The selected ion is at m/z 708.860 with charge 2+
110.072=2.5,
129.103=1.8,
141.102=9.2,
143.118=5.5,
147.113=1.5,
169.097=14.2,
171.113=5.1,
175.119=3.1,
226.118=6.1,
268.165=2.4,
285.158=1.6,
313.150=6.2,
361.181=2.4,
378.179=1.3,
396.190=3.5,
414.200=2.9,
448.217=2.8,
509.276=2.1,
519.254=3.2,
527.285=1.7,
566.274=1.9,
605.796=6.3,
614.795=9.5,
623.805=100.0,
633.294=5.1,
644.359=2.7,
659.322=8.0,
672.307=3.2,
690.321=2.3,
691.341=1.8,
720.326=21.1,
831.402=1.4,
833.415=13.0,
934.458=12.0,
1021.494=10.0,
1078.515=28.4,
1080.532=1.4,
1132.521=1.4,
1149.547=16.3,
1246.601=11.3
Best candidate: VAPAGSTISNASGER
Probability correct: 0.99
Intensity explained: 90%
Bonds covered: 13 of 14
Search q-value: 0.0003
Protein: E3 ubiquitin-protein ligase MIB1 (Mib1, D3ZUV2)
Taxon: Rattus norvegicus
Stretches of unproven order: G13-E14
Peak assignments: 141.102 is int(AP-CO); 143.118 is a2; 169.097 is int(AP); 171.113 is b2; 175.119 is y1; 226.118 is int(PAG); 268.165 is b3; 313.150 is int(PAGS); 361.181 is y3; 414.200 is int(PAGST); 448.217 is y4; 519.254 is y5; 527.285 is int(PAGSTI); 566.274 is y12-H2O 2+; 614.795 is y13-H2O 2+; 623.805 is y13 2+; 633.294 is y6; 659.322 is y14 2+; 720.326 is y7; 833.415 is y8; 934.458 is y9; 1021.494 is y10; 1078.515 is y11; 1132.521 is y12-NH3; 1149.547 is y12; 1246.601 is y13

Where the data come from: The sample originates from Rattus norvegicus. Liver powder solubilised in 1% SDS, reduced with TCEP, alkylated with MMTS, SP4 cleanup, Lys-C/trypsin digestion, C18 desalting; 50 cm C18 nanoLC, 120 min gradient, Orbitrap Exploris 480 DDA with FAIMS (-40/-60 V). Proteolytic enzyme: trypsin. Setup: Orbitrap Exploris 480, HCD.